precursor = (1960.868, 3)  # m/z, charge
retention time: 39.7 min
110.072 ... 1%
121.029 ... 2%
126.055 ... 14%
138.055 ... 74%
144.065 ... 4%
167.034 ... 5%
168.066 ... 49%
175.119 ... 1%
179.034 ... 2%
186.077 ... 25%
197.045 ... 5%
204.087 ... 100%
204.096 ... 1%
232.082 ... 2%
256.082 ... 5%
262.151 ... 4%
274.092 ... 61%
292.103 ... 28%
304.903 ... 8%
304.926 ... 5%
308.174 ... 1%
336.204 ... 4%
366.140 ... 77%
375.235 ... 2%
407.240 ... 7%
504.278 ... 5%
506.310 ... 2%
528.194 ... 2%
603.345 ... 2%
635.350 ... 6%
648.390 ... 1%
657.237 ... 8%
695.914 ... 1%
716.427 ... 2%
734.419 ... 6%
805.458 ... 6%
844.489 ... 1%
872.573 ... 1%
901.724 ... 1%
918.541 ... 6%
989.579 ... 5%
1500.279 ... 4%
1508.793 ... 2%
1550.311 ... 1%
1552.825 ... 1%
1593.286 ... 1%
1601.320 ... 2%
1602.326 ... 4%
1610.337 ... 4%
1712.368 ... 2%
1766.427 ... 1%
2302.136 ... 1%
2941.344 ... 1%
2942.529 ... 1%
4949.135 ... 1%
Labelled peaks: 175.119 = y1 +R, 262.151 = y2 +S, 375.235 = y3 +I, 504.278 = y4 +E, 603.345 = y5 +V, 716.427 = y6 +L, 844.489 = y7 +Q, 336.204 = b3 +VVH, 407.240 = b4 +A, 506.310 = b5 +V, 635.350 = b6 +E, 734.419 = b7 +V, 805.458 = b8 +A, 918.541 = b9 +L, 989.579 = b10 +A, 138.055 = HexNAc fragment, 144.065 = HexNAc fragment, 168.066 = HexNAc-2H2O, 186.077 = HexNAc-H2O, 204.087 = HexNAc, 366.140 = HexHexNAc, 528.194 = Hex2HexNAc, 1508.793 = Y0^2, 1610.337 = Y1^2, 308.174 = int. VHA, 110.072 = imm(H)
Possible identities: {"VVHAVEVALATFNAESNGSYLQLVEISR, glycosylated (about 2864 Da of glycan, composition uncertain)": "probable, 90%"}
Measured neutral mass: 5879.582 Da

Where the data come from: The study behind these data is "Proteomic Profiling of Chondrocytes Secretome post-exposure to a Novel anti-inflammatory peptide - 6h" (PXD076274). Sampled organism(s): Homo sapiens. Conditions of this sample: strain: SW1353. Proteolytic enzyme: trypsin. What were the spectra measured on? Q Exactive HF.